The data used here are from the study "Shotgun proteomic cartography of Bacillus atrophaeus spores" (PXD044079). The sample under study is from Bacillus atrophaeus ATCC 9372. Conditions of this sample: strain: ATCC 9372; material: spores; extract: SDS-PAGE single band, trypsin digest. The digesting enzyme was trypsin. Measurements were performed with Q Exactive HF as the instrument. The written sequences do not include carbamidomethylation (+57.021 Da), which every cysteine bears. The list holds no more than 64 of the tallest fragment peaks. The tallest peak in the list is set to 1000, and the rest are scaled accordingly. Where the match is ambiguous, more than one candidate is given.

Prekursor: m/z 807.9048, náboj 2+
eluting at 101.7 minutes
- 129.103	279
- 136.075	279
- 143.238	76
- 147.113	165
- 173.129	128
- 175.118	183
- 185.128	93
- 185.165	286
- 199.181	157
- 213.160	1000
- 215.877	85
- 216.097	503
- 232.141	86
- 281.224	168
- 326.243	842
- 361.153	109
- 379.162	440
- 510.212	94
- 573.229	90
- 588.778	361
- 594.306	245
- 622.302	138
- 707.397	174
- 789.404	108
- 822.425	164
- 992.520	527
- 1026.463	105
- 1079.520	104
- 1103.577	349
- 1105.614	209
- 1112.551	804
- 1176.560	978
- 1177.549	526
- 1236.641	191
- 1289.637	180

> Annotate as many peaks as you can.
y1	147.113
y6	594.306
y7	707.397
y8	822.425
y10	992.520
y11	1105.614
y12	1236.641
b2	216.097
b3	379.162
y1-H2O	129.103
b3-H2O	361.153
imm(Y)	136.075

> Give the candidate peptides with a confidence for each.
TNYMLGIDIGTTSTK
ID confidence: very strong, 99%
Alternative assignments: none found

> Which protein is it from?
Gluconate kinase (BATR1942_18015, A0ABN3ZFA5), residues 2 to 16.

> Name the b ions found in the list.
b2 and b3.

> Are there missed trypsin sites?
None present.